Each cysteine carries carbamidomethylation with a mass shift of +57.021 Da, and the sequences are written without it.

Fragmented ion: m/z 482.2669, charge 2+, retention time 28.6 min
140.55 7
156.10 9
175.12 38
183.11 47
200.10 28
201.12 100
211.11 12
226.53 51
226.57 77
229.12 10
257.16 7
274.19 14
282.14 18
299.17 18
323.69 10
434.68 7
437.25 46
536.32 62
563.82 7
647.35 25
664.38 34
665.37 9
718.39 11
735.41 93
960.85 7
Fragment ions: {"175.12": "y1", "200.10": "internal-AQ", "201.12": "a2", "211.11": "b2-H2O", "229.12": "b2", "257.16": "y2-NH3", "274.19": "y2", "282.14": "b3-H2O", "299.17": "internal-VAQ", "437.25": "y3", "536.32": "y4", "647.35": "y5-NH3", "664.38": "y5", "718.39": "y6-NH3", "735.41": "y6"}
Top candidate: EVAQVYVR 0.99
Molecular formula: C43H70N12O13 | Calculated mass: 962.5185 Da | Mass error: +0.7 ppm | Share of listed intensity explained: 69% | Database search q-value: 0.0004 | Protein match: Beta-glucosidase (SAMN02745226_00449, A0A1M7S474) | Protein positions: 631-638 | Species: Fervidobacterium gondwanense | Neutral mass: 962.519 Da | Residues the ladder does not order: E1-V2

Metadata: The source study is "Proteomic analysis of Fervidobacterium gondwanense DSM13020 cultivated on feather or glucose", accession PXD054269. The sample originates from Fervidobacterium gondwanense DSM 13020. Sample details: strain: DSM 13020; genome: CP126501. Proteins were digested with trypsin. Mass spectrometer used: Orbitrap Exploris 480.